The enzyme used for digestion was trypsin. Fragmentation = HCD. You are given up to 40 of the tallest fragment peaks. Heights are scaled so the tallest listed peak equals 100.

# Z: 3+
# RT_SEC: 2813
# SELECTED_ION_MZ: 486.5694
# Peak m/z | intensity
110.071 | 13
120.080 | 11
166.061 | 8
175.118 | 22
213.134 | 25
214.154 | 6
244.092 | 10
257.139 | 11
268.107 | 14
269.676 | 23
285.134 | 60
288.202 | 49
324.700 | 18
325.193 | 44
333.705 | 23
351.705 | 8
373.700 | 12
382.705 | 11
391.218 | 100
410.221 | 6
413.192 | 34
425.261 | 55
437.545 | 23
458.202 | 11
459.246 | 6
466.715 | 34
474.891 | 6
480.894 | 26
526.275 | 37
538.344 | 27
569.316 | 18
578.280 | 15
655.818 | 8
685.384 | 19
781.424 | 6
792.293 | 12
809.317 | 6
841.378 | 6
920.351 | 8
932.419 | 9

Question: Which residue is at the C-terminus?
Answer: Arginine, written R.

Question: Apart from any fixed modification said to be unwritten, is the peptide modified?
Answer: Yes, the peptide bears trioxidation on C5.

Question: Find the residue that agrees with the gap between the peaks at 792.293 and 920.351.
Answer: For a gap of 128.058, the match is glutamine (Q), with residue mass 128.059.

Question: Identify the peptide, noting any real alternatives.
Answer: FHQLC(+47.98)DQLHLR
Chance of being right: 0.90

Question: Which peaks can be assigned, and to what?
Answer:
- 391.218: y6++
- 285.134: b2+
- 425.261: y3+
- 288.202: y2+
- 325.193: y5-NH3++
- 526.275: b4+
- 413.192: b3+
- 466.715: y7++
- 538.344: y4+
- 480.894: prec-NH3+++
- 213.134: y3++
- 437.545: y10+++
- 333.705: y5++
- 269.676: y4++
- 175.118: y1+
- 578.280: y9-H2O++
- 110.071: H immonium
- 792.293: b6+
- 257.139: a2+
- 382.705: y6-NH3++
- 458.202: y7-NH3++
- 120.080: F immonium
- 244.092: internal DQ
- 932.419: y7+
- 655.818: y10++
- 920.351: b7+
- 781.424: y6+